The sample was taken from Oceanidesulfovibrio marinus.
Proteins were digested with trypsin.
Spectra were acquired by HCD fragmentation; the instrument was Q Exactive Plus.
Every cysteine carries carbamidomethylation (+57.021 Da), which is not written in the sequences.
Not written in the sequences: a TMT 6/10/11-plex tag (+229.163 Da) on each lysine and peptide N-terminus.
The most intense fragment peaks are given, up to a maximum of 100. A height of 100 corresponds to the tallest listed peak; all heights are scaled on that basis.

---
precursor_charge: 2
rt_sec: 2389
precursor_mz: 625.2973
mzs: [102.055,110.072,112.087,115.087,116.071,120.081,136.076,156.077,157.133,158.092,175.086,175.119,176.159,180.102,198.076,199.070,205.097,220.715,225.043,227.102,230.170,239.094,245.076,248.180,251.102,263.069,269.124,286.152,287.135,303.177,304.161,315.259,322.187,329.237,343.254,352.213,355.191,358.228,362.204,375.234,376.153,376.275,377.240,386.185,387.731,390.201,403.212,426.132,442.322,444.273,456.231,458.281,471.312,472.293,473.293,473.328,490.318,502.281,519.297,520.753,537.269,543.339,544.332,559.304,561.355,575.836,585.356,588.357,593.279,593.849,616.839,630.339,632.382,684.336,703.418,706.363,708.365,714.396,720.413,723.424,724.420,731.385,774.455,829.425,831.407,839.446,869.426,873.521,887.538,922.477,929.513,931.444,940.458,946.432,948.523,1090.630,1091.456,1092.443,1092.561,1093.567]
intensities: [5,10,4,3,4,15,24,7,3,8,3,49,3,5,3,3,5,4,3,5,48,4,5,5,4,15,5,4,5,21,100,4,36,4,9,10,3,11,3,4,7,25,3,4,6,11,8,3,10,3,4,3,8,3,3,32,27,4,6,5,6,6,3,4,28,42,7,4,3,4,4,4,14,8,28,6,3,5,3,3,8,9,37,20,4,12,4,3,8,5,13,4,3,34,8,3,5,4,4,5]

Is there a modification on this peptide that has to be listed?
No, none to report.

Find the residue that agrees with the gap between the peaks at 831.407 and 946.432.
Measured gap 115.025 versus residue mass 115.027: a match to aspartate (D).

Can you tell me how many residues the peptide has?
Peptide length = 7 residues.

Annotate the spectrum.
y1 +R at 175.119 | y2 +E at 304.161 | b1 +C at 390.201 | b2 +F at 537.269 | b3 +F at 684.336 | b4 +F at 831.407 | b5 +D at 946.432 | y1-NH3 at 158.092 | y2-H2O at 286.152 | y2-NH3 at 287.135 | a1 at 362.204 | immonium E at 102.055 | immonium R-NH3 at 112.087 | immonium F at 120.081 | tag ion at 230.170

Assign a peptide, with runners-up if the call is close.
CFFFDER (prob. 99%)
Likely co-fragmented peptide: STTLAAIM(+15.99)DYANK, 3+, precursor 625.01. Ions: y1 at 376.275 | y2 at 490.318 | b3 at 519.297 | y3 at 561.355 | b4 at 632.382 | b5 at 703.418 | y4 at 724.420 | b6 at 774.455 | y5 at 839.446 | b7 at 887.538